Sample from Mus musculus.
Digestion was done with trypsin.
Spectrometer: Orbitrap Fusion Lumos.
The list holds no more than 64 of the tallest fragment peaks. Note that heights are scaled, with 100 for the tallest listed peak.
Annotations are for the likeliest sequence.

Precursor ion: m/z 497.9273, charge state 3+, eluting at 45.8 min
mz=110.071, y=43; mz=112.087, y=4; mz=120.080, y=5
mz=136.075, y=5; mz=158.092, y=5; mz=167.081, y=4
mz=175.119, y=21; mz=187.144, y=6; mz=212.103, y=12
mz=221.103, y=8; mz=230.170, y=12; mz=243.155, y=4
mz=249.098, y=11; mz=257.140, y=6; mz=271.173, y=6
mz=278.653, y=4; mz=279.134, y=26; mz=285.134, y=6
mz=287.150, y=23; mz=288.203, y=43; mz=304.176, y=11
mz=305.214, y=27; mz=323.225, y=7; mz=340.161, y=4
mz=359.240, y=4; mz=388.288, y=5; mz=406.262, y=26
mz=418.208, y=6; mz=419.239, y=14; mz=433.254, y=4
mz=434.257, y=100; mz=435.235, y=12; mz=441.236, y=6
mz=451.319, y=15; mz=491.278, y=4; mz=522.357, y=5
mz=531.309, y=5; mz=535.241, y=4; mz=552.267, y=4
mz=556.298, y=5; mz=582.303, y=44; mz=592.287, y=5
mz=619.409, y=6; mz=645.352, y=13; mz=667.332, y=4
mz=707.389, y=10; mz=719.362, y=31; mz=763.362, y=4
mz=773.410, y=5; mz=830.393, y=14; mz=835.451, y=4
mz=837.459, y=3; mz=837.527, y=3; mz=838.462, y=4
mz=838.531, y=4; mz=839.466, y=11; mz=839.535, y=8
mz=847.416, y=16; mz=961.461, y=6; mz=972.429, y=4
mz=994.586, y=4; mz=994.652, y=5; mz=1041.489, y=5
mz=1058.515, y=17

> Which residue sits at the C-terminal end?
Tyrosine, i.e. Y.

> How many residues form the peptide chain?
The peptide has 9 residues.

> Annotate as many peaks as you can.
y2 +PY: 279.13
y3 +R: 435.24
y4 +F: 582.30
y5 +H: 719.36
y6 +Q: 847.42
y7 +N: 961.46
y8 +P: 1058.52
b1 +[+304.2071]-E: 434.26
b2 +P: 531.31
b3 +N: 645.35
b4 +Q: 773.41
y3-NH3: 418.21
y6-NH3: 830.39
y8-NH3: 1041.49
a1: 406.26
PN internal: 212.10
HF-CO internal: 257.14
HF internal: 285.13
FR internal: 304.18
PNQ internal: 340.16
HFR internal: 441.24
imm. H: 110.07
imm. R-NH3: 112.09
imm. F: 120.08
imm. Y: 136.08
whole tag: 305.21

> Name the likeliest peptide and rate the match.
1. [+304.2071]-EPNQHFRPY 99%

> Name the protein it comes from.
Ectonucleotide pyrophosphatase/phosphodiesterase family member 1 (Enpp1, P06802), residues 464 to 472.